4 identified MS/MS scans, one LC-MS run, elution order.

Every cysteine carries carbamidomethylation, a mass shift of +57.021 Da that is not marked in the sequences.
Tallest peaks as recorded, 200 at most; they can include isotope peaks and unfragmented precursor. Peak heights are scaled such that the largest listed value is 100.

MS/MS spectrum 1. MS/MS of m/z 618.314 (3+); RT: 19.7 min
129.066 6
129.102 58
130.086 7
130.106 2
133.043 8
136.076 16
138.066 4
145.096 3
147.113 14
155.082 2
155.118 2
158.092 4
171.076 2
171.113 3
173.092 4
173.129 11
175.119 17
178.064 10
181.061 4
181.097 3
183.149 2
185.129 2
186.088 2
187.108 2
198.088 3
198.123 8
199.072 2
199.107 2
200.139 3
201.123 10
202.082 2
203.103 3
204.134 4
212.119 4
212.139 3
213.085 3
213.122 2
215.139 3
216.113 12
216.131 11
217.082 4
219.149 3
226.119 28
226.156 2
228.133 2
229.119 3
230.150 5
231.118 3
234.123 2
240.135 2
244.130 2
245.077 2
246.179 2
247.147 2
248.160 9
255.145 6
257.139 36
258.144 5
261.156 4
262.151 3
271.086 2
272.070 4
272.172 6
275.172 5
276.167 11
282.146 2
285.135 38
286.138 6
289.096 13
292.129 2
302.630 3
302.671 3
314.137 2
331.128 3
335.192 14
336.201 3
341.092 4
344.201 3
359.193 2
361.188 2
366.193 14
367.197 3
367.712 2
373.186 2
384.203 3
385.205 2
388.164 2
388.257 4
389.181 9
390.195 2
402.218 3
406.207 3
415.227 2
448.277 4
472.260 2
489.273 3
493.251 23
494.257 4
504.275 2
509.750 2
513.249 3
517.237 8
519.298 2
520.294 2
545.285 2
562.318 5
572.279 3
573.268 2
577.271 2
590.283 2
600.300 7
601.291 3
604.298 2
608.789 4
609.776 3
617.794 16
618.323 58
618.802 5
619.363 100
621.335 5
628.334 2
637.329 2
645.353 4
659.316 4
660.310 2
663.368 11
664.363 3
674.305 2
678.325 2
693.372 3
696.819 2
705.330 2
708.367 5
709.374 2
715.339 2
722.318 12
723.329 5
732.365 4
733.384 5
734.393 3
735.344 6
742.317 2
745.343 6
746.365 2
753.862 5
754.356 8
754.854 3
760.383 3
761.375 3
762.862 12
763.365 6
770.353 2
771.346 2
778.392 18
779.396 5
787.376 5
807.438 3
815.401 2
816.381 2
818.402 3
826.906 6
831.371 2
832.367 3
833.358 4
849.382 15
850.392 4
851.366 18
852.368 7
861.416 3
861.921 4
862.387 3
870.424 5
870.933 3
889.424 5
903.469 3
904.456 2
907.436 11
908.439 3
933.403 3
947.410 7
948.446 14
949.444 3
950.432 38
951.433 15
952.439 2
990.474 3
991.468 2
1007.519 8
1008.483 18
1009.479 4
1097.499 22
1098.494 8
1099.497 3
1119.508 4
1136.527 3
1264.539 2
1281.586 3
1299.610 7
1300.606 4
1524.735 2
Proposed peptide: ISKPQYQTEDTNLSTK - 99%
Modifications: none
Formula: C79H129N21O30
Matched intensity: 27%
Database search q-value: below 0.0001
Measured neutral mass: 1851.920 Da
Residues whose order the peaks leave open: P4-Q5, Y6-Q7
Ion assignments: 147.11: y1 | 248.16: y2 | 335.19: y3 | 448.28: y4 | 562.32: y5 | 663.37: y6 | 778.39: y7 | 907.44: y8 | 1008.48: y9 | 1299.61: y11 | 762.86: y13(2+) | 826.91: y14(2+) | 870.42: y15(2+) | 201.12: b2 | 129.10: y1-H2O | 130.09: y1-NH3 | 230.15: y2-H2O | 216.13: y4-NH3(2+) | 645.35: y6-H2O | 760.38: y7-H2O | 761.38: y7-NH3 | 889.42: y8-H2O | 990.47: y9-H2O | 1119.51: y10-NH3 | 1281.59: y11-H2O | 705.33: y12-H2O(2+) | 753.86: y13-H2O(2+) | 754.36: y13-NH3(2+) | 818.40: y14-NH3(2+) | 861.42: y15-H2O(2+) | 861.92: y15-NH3(2+) | 173.13: a2 | 389.18: int(PQY) | 517.24: int(PQYQ) | 136.08: Imm-Y | 130.11: y1-H2O M+1 | 754.85: y13-NH3(2+) M+1 | 763.37: y13(2+) M+1 | 779.40: y7 M+1 | 870.93: y15(2+) M+1 | 908.44: y8 M+1 | 991.47: y9-H2O M+1 | 1009.48: y9 M+1 | 1300.61: y11 M+1

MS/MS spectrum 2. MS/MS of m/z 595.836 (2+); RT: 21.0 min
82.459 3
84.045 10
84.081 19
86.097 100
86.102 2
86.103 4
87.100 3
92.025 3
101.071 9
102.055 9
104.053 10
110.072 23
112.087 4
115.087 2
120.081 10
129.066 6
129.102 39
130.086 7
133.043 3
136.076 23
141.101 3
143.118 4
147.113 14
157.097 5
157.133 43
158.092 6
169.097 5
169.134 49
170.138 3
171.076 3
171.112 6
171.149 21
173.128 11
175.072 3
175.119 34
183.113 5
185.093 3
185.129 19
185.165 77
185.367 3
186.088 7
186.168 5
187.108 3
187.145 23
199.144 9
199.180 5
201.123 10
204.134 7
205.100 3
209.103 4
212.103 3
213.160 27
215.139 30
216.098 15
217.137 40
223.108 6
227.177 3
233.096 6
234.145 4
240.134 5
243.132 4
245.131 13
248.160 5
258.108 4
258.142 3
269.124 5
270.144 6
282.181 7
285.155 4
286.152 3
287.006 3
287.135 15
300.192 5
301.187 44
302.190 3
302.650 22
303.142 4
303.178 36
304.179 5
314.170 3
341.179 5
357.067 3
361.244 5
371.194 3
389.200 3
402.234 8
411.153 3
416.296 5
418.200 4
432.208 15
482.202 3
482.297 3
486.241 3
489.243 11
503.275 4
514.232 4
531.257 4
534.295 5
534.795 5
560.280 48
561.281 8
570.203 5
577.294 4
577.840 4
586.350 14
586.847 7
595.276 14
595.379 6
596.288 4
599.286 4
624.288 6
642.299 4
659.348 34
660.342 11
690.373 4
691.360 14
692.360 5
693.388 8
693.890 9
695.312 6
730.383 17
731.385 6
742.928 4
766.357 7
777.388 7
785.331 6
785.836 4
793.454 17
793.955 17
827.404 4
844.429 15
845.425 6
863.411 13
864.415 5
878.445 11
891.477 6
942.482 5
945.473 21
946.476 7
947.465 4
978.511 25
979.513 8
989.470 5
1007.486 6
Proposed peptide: VISSLTSTTPGK - 99%
Modifications: none
Formula: C51H91N13O19
Matched intensity: 28%
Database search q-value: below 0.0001
Measured neutral mass: 1189.657 Da
Residues whose order the peaks leave open: V1-I2, S4-L5, T6-T8
Ion assignments: 147.11: y1 | 204.13: y2 | 301.19: y3 | 402.23: y4 | 691.36: y7 | 891.48: y9 | 978.51: y10 | 213.16: b2 | 300.19: b3 | 129.10: y1-H2O | 130.09: y1-NH3 | 187.11: y2-NH3 | 282.18: b3-H2O | 482.30: b5-H2O | 185.17: a2 | 389.20: int(SSLT) | 84.08: Imm-K-NH3 | 86.10: Imm-L/I | 87.10: Imm-L/I M+1 | 186.17: a2 M+1 | 302.19: y3 M+1 | 692.36: y7 M+1 | 979.51: y10 M+1
Likely also present: LMTNAVAADAGR, 2+, precursor 595.30. Ions: 175.12: y1 | 245.13: b2 | 303.18: y3 | 489.24: y5 | 531.26: b5 | 560.28: y6 | 659.35: y7 | 730.38: y8 | 844.43: y9 | 945.47: y10

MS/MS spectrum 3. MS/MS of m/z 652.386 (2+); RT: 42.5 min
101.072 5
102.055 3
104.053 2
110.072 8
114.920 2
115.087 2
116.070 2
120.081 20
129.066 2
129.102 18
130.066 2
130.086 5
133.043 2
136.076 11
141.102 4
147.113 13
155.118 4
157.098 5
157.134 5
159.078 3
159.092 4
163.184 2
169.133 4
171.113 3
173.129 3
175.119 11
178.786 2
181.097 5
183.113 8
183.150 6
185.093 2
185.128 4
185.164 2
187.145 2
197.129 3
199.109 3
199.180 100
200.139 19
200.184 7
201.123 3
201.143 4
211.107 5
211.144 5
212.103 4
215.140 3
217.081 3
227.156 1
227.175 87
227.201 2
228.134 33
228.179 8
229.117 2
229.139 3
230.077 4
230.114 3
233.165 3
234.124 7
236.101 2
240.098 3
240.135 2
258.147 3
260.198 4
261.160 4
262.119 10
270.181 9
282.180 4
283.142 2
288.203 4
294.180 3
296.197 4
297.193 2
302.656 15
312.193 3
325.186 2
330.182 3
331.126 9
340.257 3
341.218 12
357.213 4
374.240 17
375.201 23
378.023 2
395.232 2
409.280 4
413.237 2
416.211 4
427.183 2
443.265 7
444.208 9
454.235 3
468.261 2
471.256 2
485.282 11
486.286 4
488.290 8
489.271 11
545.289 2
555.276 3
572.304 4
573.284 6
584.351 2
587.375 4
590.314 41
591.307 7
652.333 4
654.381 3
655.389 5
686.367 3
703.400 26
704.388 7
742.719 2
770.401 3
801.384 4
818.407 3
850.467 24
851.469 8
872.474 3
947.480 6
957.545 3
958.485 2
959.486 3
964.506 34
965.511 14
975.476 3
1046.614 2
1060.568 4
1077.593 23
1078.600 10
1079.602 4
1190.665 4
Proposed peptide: ILINFITDNLK - 99%
Modifications: none
Formula: C61H102N14O17
Matched intensity: 68%
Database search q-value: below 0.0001
Measured neutral mass: 1302.757 Da
Residues whose order the peaks leave open: none
Ion assignments: 147.11: y1 | 260.20: y2 | 374.24: y3 | 489.27: y4 | 590.31: y5 | 703.40: y6 | 850.47: y7 | 964.51: y8 | 1077.59: y9 | 1190.67: y10 | 227.18: b2 | 340.26: b3 | 129.10: y1-H2O | 130.09: y1-NH3 | 357.21: y3-NH3 | 471.26: y4-H2O | 572.30: y5-H2O | 573.28: y5-NH3 | 686.37: y6-NH3 | 947.48: y8-NH3 | 1060.57: y9-NH3 | 584.35: b5-NH3 | 199.18: a2 | 187.15: int(IT-CO) | 197.13: int(IT-H2O) | 200.14: int(IN-CO) | 215.14: int(IT) | 217.08: int(TD) | 228.13: int(IN) | 230.08: int(DN) | 233.17: int(FI-CO) | 234.12: int(NF-CO) | 261.16: int(FI) | 262.12: int(NF) | 331.13: int(TDN) | 341.22: int(LIN) | 375.20: int(INF) | 444.21: int(ITDN) | 488.29: int(LINF) | 120.08: Imm-F | 200.18: a2 M+1 | 201.14: int(IN-CO) M+1 | 228.18: b2 M+1 | 229.14: int(IN) M+1 | 851.47: y7 M+1 | 965.51: y8 M+1 | 1078.60: y9 M+1 | 1079.60: y9 M+2

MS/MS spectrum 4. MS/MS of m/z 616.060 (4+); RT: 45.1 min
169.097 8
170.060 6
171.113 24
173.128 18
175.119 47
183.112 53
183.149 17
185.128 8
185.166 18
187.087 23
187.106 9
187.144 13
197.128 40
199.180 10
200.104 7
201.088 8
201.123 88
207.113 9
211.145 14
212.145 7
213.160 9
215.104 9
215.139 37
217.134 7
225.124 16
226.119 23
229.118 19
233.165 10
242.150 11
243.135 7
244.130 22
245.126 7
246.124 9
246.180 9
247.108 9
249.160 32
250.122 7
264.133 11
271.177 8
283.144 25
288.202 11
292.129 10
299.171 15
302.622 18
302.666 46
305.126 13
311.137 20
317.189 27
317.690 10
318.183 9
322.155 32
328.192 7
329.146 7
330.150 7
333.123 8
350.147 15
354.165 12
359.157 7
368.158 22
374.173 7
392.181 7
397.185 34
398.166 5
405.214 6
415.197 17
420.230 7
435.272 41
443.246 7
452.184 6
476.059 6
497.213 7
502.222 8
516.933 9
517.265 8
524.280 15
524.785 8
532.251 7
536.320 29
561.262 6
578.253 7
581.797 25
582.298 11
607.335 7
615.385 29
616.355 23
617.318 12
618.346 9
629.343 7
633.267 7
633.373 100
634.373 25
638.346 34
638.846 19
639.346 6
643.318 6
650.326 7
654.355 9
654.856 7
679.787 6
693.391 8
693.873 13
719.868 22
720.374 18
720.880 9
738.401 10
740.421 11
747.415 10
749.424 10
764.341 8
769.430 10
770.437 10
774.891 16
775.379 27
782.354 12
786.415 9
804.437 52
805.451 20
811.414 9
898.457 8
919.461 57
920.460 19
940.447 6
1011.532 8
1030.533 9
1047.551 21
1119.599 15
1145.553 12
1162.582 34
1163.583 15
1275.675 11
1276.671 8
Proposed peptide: EVWYFGIQYIDKDGNPTFLR - 99%
Modifications: none
Formula: C117H165N27O32
Matched intensity: 56%
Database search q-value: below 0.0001
Measured neutral mass: 2460.211 Da
Residues whose order the peaks leave open: E1-V2, F5-G6, I7-Q8
Ion assignments: 175.12: y1 | 288.20: y2 | 435.27: y3 | 536.32: y4 | 633.37: y5 | 317.19: y5(2+) | 747.42: y6 | 804.44: y7 | 919.46: y8 | 1047.55: y9 | 524.28: y9(2+) | 1162.58: y10 | 581.80: y10(2+) | 1275.68: y11 | 638.35: y11(2+) | 719.87: y12(2+) | 229.12: b2 | 415.20: b3 | 578.25: b4 | 782.35: b6 | 271.18: y2-NH3 | 786.42: y7-H2O | 1030.53: y9-NH3 | 1145.55: y10-NH3 | 774.89: y13-H2O(2+) | 775.38: y13-NH3(2+) | 397.19: b3-H2O | 764.34: b6-H2O | 201.12: a2 | 171.11: int(GI) | 242.15: int(IQ) | 244.13: int(DK) | 264.13: int(QY-CO) | 283.14: int(YF-CO) | 292.13: int(QY) | 299.17: int(GIQ) | 311.14: int(YF) | 318.18: int(FGI) | 322.16: int(WY-CO) | 350.15: int(WY) | 359.16: int(DKD) | 368.16: int(YFG) | 392.18: int(YID) | 405.21: int(IQY) | 317.69: y5(2+) M+1 | 524.79: y9(2+) M+1 | 582.30: y10(2+) M+1 | 634.37: y5 M+1 | 638.85: y11(2+) M+1 | 639.35: y11(2+) M+2 | 720.37: y12(2+) M+1 | 720.88: y12(2+) M+2 | 920.46: y8 M+1 | 1163.58: y10 M+1 | 1276.67: y11 M+1

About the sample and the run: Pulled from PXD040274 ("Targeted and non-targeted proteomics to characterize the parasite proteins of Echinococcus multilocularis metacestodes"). Source species: Echinococcus multilocularis. The study characterises the proteome of in vitro grown Echinococcus multilocularis metacestodes, comparing vesicle tissue, vesicle fluid and conditioned culture medium, plus vesicle fluid from infected mice, and uses targeted proteomics to follow uptake of HA-tagged antigen B subunits. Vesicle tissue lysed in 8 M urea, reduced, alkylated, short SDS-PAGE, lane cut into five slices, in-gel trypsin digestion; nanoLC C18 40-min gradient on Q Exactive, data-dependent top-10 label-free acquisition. Sample details: material: metacestode vesicle tissue; method: nanoLC C18, Q Exactive, data-dependent label-free. Enzymatic digestion was performed using trypsin. Spectra were acquired by HCD fragmentation.